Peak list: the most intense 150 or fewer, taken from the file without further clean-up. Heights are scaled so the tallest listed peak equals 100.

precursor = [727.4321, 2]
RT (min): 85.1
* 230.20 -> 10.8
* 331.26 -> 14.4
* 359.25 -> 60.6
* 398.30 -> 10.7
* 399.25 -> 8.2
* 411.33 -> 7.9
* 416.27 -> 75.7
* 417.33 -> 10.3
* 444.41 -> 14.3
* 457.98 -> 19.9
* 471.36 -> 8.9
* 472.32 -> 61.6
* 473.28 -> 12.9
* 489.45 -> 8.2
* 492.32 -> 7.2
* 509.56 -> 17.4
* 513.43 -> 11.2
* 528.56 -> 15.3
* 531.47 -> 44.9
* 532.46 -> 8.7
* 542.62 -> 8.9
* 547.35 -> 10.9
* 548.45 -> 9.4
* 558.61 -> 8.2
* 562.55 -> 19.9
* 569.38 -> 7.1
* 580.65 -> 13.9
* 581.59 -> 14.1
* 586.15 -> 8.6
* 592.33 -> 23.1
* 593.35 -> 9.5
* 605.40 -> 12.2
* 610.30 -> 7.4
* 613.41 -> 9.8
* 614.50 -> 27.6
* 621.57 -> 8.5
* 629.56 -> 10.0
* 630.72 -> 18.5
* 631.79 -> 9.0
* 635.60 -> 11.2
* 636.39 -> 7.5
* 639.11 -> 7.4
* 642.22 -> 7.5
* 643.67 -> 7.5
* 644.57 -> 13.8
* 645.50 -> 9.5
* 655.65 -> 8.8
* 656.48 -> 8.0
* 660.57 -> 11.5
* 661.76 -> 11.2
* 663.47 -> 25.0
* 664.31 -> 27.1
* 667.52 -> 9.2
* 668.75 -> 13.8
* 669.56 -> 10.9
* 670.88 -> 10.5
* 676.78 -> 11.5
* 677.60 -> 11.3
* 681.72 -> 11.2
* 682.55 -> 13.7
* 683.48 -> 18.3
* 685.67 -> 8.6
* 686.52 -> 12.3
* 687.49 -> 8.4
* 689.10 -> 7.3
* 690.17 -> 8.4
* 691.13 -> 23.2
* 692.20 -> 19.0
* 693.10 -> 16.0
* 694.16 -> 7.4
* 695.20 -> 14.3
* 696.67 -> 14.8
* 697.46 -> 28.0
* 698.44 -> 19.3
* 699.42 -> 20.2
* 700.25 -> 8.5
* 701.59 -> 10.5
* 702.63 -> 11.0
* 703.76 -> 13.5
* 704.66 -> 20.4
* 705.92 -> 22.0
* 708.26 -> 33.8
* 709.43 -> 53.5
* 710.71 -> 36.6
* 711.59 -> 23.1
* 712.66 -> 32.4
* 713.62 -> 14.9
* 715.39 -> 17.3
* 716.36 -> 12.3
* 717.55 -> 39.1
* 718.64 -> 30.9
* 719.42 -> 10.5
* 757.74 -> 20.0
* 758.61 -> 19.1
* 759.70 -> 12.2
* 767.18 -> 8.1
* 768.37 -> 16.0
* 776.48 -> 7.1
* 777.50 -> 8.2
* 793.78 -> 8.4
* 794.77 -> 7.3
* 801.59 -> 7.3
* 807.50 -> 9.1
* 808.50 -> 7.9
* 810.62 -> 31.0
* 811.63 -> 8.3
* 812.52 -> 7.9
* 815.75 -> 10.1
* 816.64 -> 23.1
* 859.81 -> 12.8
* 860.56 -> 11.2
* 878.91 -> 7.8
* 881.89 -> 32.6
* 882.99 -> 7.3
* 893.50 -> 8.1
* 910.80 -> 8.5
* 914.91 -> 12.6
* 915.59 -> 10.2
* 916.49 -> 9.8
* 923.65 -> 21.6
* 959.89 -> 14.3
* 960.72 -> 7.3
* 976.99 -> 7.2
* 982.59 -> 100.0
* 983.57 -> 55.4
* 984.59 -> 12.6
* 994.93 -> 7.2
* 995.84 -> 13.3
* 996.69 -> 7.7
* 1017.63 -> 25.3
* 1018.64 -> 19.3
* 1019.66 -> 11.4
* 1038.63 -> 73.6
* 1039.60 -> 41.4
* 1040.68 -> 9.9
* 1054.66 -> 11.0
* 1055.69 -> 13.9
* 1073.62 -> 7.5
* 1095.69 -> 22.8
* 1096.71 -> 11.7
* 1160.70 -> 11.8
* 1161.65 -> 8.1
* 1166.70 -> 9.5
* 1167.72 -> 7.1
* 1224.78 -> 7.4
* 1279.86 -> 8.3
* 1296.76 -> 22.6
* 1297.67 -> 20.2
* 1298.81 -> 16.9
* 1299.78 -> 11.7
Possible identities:
  [+229.1629]-ELPQILDQLR 99%
Formula: C62[13C]4H113N16[15N]O19; Monoisotopic mass: 1452.8503 Da; Precursor mass error: -0.5 ppm; Bonds covered: 9 of 9; Measured neutral mass: 1452.850 Da
What each peak is: 331.26 a1, 359.25 b1, 398.30 y3-18, 416.27 y3, 417.33 y3 13C, 444.41 a2, 472.32 b2, 473.28 b2 13C, 531.47 y4, 532.46 y4 13C, 569.38 b3, 697.46 b4, 810.62 b5, 811.63 b5 13C, 923.65 b6, 982.59 y8, 983.57 y8 13C, 1038.63 b7, 1039.60 b7 13C, 1095.69 y9, 1096.71 y9 13C, 1166.70 b8, 1167.72 b8 13C, 1279.86 b9

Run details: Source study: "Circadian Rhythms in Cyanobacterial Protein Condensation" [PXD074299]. The sample derives from Synechococcus elongatus PCC 7942 = FACHB-805. Conditions of this sample: strain: PCC 7942; time: dawn; extract: soluble supernatant fraction. Protease: trypsin. MS/MS on Orbitrap Fusion Lumos, fragmentation by CID. Fragments were measured at unit resolution, so match them within 0.5 m/z.